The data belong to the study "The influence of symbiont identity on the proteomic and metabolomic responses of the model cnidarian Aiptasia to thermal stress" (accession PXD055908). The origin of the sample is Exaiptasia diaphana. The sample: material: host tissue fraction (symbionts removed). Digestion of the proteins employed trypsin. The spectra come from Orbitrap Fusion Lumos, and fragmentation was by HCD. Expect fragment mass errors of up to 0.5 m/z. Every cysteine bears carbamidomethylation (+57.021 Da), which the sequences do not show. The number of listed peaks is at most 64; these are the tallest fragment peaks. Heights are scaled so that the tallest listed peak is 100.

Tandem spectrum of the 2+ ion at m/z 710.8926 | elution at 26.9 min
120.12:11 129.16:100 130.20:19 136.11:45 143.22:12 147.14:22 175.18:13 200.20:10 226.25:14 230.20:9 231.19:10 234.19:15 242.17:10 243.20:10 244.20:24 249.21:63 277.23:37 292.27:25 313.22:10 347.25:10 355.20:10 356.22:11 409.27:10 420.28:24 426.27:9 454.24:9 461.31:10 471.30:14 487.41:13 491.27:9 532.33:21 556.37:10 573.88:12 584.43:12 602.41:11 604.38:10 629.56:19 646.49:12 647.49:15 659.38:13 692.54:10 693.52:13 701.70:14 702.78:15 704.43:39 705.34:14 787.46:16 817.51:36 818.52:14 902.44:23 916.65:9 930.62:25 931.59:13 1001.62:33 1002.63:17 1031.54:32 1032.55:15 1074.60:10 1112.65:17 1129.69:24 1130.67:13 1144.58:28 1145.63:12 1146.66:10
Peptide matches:
#1 YKQALLGDANISK (0.99)
Elemental formula: C63H105N17O20 | Calculated monoisotopic mass: 1419.7722 Da | Share of listed intensity explained: 45% | Backbone bonds with an ion: 11 of 12 | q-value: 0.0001 | Precursor neutral mass: 1419.771 Da | Residues the ladder does not order: Y1-K2
Fragment matches: 129.16 (y1-H2O), 147.14 (y1), 234.19 (y2), 292.27 (b2), 347.25 (y3), 409.27 (y8++), 420.28 (b3), 461.31 (y4), 491.27 (b4), 532.33 (y5), 604.38 (b5), 647.49 (y6), 704.43 (y7), 705.34 (y7 iso1), 817.51 (y8), 818.52 (y8 iso1), 930.62 (y9), 931.59 (y9 iso1), 1001.62 (y10), 1002.63 (y10 iso1), 1074.60 (b10), 1112.65 (y11-NH3), 1129.69 (y11), 1130.67 (y11 iso1)